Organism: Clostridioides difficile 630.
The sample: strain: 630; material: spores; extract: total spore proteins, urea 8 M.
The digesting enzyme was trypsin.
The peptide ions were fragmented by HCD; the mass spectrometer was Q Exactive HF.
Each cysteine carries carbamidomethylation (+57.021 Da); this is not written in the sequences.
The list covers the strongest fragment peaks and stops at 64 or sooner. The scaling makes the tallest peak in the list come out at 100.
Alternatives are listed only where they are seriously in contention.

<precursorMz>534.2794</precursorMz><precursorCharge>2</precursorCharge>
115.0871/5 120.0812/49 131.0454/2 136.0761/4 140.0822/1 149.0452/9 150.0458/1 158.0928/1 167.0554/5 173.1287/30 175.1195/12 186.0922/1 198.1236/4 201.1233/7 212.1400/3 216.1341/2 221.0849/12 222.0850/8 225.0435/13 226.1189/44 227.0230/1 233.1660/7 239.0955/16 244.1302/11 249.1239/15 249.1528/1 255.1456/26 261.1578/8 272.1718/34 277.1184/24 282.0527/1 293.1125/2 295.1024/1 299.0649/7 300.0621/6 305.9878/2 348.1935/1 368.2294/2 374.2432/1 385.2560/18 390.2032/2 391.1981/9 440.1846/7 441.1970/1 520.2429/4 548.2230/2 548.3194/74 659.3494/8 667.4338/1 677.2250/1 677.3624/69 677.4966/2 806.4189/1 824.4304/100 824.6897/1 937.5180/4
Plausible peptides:
- [Carbamyl]-SIFEYLPR	strong
Chemical formula: C50H74N12O14 | Matched intensity: 78% | Backbone bonds with an ion: 7 of 7 | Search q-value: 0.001 | Source protein: Aldehyde-alcohol dehydrogenase (adhE1, Q184F6) | Location: 685-692 | Protein's organism: Clostridioides difficile | Measured neutral mass: 1066.544 Da
Identified fragments:
115.0871/5 [unassigned] 120.0812/49 [immonium F] 131.0454/2 [b1] 136.0761/4 [immonium Y] 140.0822/1 [unassigned] 149.0452/9 [unassigned] 150.0458/1 [unassigned] 158.0928/1 [y1-17] 167.0554/5 [unassigned] 173.1287/30 [unassigned] 175.1195/12 [y1] 186.0922/1 [unassigned] 198.1236/4 [unassigned] 201.1233/7 [unassigned] 212.1400/3 [unassigned] 216.1341/2 [a2] 221.0849/12 [unassigned] 222.0850/8 [unassigned] 225.0435/13 [unassigned] 226.1189/44 [b2-18] 227.0230/1 [unassigned] 233.1660/7 [int. IF-28] 239.0955/16 [unassigned] 244.1302/11 [b2] 249.1239/15 [int. FE-28] 249.1528/1 [unassigned] 255.1456/26 [y2-17] 261.1578/8 [int. IF] 272.1718/34 [y2] 277.1184/24 [int. FE] 282.0527/1 [unassigned] 293.1125/2 [int. EY] 295.1024/1 [unassigned] 299.0649/7 [unassigned] 300.0621/6 [unassigned] 305.9878/2 [unassigned] 348.1935/1 [unassigned] 368.2294/2 [y3-17] 374.2432/1 [unassigned] 385.2560/18 [y3] 390.2032/2 [int. IFE] 391.1981/9 [b3] 440.1846/7 [int. FEY] 441.1970/1 [unassigned] 520.2429/4 [b4] 548.2230/2 [unassigned] 548.3194/74 [y4] 659.3494/8 [y5-18] 667.4338/1 [unassigned] 677.2250/1 [unassigned] 677.3624/69 [y5] 677.4966/2 [unassigned] 806.4189/1 [y6-18] 824.4304/100 [y6] 824.6897/1 [unassigned] 937.5180/4 [y7]